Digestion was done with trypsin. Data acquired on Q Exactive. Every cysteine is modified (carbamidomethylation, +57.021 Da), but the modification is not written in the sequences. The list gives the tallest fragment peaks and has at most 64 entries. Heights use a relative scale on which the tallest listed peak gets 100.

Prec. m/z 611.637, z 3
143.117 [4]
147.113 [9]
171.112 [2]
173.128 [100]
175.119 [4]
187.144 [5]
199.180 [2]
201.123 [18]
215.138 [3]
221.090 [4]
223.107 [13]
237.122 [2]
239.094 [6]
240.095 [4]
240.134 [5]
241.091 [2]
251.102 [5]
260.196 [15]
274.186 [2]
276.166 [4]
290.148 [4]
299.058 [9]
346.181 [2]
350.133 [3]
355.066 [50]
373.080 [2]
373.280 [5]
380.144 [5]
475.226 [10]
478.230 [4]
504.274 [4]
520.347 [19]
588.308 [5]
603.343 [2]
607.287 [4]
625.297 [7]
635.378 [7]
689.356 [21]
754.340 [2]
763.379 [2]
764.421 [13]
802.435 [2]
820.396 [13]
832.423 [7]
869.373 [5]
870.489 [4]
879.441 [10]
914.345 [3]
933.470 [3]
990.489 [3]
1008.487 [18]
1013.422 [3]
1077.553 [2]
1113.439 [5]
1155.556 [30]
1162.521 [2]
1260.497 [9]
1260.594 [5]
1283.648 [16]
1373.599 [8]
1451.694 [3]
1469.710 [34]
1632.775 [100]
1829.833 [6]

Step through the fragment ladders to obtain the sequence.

The precursor, m/z 611.637 with charge state 3+, has neutral mass 1831.889 Da.

y-ion ladder, read starting at the C-terminus, from H2O plus a proton (19.018):
y1 147.113: +128.095 = K
y2 260.196: +113.083 = L/I
y3 373.280: +113.084 = L/I
y4 520.347: +147.067 = F
y5 635.378: +115.031 = possibly D
y6 764.421: +129.043 = E
y7 879.441: +115.020 = D
y8 1008.487: +129.046 = E
y9 1155.556: +147.069 = F
y10 1283.648: +128.092 = K
y 1469.710: +186.062 = a gap that may be W, or A + D, or E + G (this step gives no order)
y 1632.775: +163.065 = Y
Spacing between the final y ion and MH+: 200.12 = a gap that may be L/I + S, or T + V (this step gives no order)

That gives [gap 200.12]Y[gap 186.062]KFEDE[gap 115.031]FLLK; these steps do not settle the rest. Read L as L or I.

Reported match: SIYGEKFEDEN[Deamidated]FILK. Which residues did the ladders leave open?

Gap 200.12 -> SI (200.116)
Gap 186.062 -> GE (186.064)
Gap 115.031 -> N[Deamidated] (115.027)
Peptide mass: 1831.888 Da (calculated).

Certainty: 0.99
Peaks accounted for:
a2 173.128
y13 1632.775
y12 1469.710
y9 1155.556
y4 520.347
y8 1008.487
b2 201.123
y10 1283.648
y2 260.196
y6 764.421
y7 879.441
y1 147.113
y5 635.378
y3++ 187.144
y3 373.280
internal-YGEK 478.230
internal-YG 221.090
internal-YGE 350.133
y12-H2O 1451.694